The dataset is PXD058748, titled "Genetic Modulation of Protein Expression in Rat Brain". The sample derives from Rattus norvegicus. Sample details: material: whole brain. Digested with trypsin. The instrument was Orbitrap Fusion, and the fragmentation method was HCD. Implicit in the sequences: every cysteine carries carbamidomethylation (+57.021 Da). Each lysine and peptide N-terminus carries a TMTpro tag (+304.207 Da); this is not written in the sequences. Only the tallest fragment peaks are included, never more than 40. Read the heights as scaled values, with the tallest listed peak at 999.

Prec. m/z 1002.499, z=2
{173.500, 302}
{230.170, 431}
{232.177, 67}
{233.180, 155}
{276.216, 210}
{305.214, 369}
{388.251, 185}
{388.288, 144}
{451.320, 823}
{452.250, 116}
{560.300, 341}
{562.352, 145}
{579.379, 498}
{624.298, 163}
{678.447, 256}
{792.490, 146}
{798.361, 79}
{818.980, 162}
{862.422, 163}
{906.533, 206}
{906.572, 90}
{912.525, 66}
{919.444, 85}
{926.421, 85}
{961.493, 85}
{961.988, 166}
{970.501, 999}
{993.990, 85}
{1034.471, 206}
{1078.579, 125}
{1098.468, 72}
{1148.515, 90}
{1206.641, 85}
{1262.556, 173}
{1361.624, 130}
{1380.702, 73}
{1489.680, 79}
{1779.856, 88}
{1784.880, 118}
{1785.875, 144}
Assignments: y(1) +K 451.320 | y(2) +Q 579.379 | y(3) +V 678.447 | y(4) +N 792.490 | y(5) +N 906.533 | y(7) +GD 1078.579 | y(8) +Q 1206.641 | y(10) +SS 1380.702 | b(1) +M(ox) 452.250 | b(3) +GD 624.298 | b(5) +SS 798.361 | b(6) +Q 926.421 | b(8) +GD 1098.468 | y(2)-17 562.352 | b(3)-64 560.300 | b(6)-64 862.422 | b(7)-64 919.444 | b(8)-64 1034.471 | b(9)-64 1148.515 | b(10)-64 1262.556 | b(11)-64 1361.624 | b(12)-64 1489.680 | prec-64(2+) 970.501 | prec-17(2+) 993.990 | intact tag 305.214
Suggested sequence: M(ox)GDSSQGDNNVQK
Assignment confidence: 0.99
Competing matches: n/a
Modifications: oxidation on M1; Molecular formula: C68[13C]14H136N20[15N]4O31S; Calculated monoisotopic mass: 2002.9875 Da; Intensity explained: 70%; Bonds covered: 9 of 12; Precursor neutral mass: 2002.983 Da; Order not shown by the fragments: G2-D3, G7-D8